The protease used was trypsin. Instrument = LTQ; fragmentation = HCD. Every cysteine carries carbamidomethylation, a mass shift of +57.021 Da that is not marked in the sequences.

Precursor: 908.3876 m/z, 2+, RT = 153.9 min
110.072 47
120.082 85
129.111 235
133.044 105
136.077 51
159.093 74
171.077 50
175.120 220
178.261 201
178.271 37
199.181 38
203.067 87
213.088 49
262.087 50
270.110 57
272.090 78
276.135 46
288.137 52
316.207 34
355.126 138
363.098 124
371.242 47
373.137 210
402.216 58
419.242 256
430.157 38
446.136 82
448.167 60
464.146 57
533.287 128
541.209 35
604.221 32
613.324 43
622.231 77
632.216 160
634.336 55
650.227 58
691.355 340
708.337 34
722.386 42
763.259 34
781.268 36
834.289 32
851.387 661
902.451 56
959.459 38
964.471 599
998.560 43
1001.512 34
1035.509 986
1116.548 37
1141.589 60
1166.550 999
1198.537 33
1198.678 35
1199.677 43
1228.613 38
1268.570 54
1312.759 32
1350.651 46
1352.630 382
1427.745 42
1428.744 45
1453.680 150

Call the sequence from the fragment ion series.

The precursor appears at m/z 908.3876 with charge 2+; its neutral mass is 1814.761 Da.

We read the y series from the C-terminus, starting from water plus a proton (19.018):
y1 175.120: +156.102 = R
y3 419.242: +244.122 = a gap that could be F + P, or L/I + M
y4 533.287: +114.045 = N
y5 634.336: +101.049 = T
y6 691.355: +57.019 = G
y7 851.387: +160.032 = C(+57.02)
y8 964.471: +113.084 = L/I
y9 1035.509: +71.038 = A
y10 1166.550: +131.041 = M
y11 1352.630: +186.080 = W
y12 1453.680: +101.050 = T
Remaining mass between the last y ion and MH+: 362.09 = a gap, not read here

b series, read from the N-terminus, starting from a proton (1.007):
b2 203.067: +202.060 = a gap that could be A + M, or D + S
b3 363.098: +160.031 = C(+57.02)
b4 464.146: +101.048 = T
b5 650.227: +186.081 = W
b6 781.268: +131.041 = M

Together the steps give (202.060 Da)CTWMALCGTN(244.122 Da)R, with each open stretch written as its mass. Leu and Ile weigh the same, so both are written L.

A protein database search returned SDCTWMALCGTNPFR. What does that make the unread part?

202.060 = SD (calculated 202.059)
244.122 = PF (calculated 244.121)
The whole peptide comes to 1814.754 Da, against 1814.761 measured.

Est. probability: 0.99
Explained peaks: 120.08 = F immonium, 133.04 = C(cam) immonium, 159.09 = W immonium, 175.12 = y(1), 203.07 = b(2), 262.09 = internal CT, 288.14 = internal TW, 363.10 = b(3), 402.22 = y(3)-17, 419.24 = y(3), 430.16 = internal CTW-18, 446.14 = b(4)-18, 448.17 = internal CTW, 464.15 = b(4), 533.29 = y(4), 622.23 = a(5), 632.22 = b(5)-18, 634.34 = y(5), 650.23 = b(5), 691.36 = y(6), 763.26 = b(6)-18, 781.27 = b(6), 834.29 = b(7)-18, 851.39 = y(7), 964.47 = y(8), 1035.51 = y(9), 1166.55 = y(10), 1352.63 = y(11), 1453.68 = y(12)